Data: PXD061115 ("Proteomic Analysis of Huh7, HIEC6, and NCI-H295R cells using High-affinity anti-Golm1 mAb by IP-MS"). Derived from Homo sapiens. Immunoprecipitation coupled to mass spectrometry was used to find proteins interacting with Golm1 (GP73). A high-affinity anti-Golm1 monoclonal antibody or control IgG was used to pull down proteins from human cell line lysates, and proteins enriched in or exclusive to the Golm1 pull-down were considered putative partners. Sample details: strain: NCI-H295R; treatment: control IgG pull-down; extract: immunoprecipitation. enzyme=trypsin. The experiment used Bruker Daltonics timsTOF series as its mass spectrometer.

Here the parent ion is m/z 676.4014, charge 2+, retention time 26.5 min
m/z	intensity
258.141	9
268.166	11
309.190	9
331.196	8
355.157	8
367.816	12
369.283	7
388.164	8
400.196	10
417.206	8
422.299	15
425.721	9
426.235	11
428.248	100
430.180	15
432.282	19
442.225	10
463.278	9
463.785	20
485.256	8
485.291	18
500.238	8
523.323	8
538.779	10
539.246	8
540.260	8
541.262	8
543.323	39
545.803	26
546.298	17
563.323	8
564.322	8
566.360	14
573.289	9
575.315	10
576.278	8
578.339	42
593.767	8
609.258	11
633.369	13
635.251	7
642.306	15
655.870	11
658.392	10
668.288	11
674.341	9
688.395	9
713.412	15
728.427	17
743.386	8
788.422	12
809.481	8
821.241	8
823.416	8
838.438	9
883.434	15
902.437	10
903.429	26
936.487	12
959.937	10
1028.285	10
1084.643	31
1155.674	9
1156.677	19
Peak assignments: y3+ +PSK (331.196) | y4+ +P (428.248) | y5+ +F (575.315) | y6+ +L (688.395) | y10+ (1084.643) | y11+ +A (1155.674) | y11++ (578.339) | b3+ +PVA (268.166) | y9-H2O++ (485.291)
Proposed sequence: PVAPSVLLFPPSK [0.99]
Modified residues: none
Calculated mass: 1350.7911 Da
Precursor error: -2.1 ppm
Explained intensity: 27%
Bonds covered: 6 of 12
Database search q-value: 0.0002
Measured neutral mass: 1350.788 Da
Termini: one end was not made by the enzyme
Order not shown by the fragments: P1-V2, P4-L7, P11-K13